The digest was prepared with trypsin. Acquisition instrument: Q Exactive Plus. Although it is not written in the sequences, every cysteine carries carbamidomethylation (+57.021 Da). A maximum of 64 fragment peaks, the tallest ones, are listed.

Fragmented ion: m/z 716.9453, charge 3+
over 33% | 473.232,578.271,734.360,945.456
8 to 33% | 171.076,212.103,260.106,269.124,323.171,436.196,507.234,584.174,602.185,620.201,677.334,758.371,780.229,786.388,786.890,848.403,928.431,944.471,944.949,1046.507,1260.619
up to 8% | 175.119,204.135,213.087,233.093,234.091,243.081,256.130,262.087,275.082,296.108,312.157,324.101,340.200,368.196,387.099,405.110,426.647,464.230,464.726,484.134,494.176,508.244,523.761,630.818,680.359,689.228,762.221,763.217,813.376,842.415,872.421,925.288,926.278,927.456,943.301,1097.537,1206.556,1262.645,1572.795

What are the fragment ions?
175.119 (y1+), 212.103 (int(PN)), 234.091 (int(TC-CO)), 262.087 (int(TC)), 269.124 (int(PNG)), 275.082 (int(CN)), 296.108 (int(CY-CO)), 324.101 (int(CY)), 368.196 (int(PNGV)), 387.099 (b3-H2O+), 405.110 (b3+), 436.196 (y3+), 464.230 (y9-H2O++), 473.232 (y9++), 484.134 (int(CYC)), 507.234 (y4+), 523.761 (y10++), 578.271 (y5+), 602.185 (b5-H2O+), 620.201 (b5+), 677.334 (y6+), 734.360 (y7+), 762.221 (b6-H2O+), 780.229 (b6+), 848.403 (y8+), 925.288 (b7-H2O+), 927.456 (y9-H2O+), 928.431 (y9-NH3+), 943.301 (b7+), 945.456 (y9+), 1046.507 (y10+)

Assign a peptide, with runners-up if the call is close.
EDCNTCYCTPNGVAACTR
Conf.: high

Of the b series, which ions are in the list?
b3, b5, b6 and b7.

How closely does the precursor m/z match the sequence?
That is an error of +0.5 ppm, since the calculated m/z is 716.9449.

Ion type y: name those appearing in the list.
y1, y3, y4, y5, y6, y7, y8, y9 and y10.